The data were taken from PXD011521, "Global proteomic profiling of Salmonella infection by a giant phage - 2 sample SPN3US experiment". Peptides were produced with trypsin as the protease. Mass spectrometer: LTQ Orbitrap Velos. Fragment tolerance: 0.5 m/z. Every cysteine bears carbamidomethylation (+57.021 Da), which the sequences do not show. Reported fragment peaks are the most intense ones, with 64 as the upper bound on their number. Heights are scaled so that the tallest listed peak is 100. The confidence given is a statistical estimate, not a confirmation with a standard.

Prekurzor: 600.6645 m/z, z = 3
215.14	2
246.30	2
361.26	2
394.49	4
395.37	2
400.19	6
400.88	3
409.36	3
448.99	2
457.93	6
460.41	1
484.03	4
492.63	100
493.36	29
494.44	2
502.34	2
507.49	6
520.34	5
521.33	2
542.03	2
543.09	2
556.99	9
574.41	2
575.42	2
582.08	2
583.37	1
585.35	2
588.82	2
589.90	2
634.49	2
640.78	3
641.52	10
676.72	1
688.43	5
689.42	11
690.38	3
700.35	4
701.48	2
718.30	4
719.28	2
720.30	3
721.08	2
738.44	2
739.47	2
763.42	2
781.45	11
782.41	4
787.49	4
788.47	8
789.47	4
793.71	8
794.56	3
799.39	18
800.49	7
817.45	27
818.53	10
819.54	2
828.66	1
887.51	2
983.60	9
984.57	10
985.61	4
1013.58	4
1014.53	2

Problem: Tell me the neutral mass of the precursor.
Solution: 1798.972 Da = 3 × (m/z − 1.00728).

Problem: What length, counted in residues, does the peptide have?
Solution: 17 residues.

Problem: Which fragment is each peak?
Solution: {"574.41": "y5", "688.43": "y6 +N", "787.49": "y7 +V", "983.60": "y9 +PV", "492.63": "y9^2+", "542.03": "y10^2+ +V", "793.71": "y15^2+", "520.34": "b5", "718.30": "b7 +PT", "817.45": "b8 +V", "409.36": "b8^2+", "457.93": "b9^2+ +P", "1013.58": "b10 +V", "507.49": "b10^2+", "556.99": "b11^2+ +V", "502.34": "b5-H2O", "700.35": "b7-H2O", "799.39": "b8-H2O", "521.33": "b5 iso1", "701.48": "b7-H2O iso1", "719.28": "b7 iso1", "800.49": "b8-H2O iso1", "818.53": "b8 iso1", "1014.53": "b10 iso1"}

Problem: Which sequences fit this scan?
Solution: ITFSAPTVPVVNNVDVK
ID confidence: 0.99
Competing matches: none found

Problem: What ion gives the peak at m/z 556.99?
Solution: The ion b11^2+ accounts for m/z 556.99: the first 11 residues (ITFSAPTVPVV), charge 2+.

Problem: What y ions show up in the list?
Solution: y5, y6, y7, y9, y10 and y15.

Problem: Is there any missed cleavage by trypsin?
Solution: Missed sites: 0.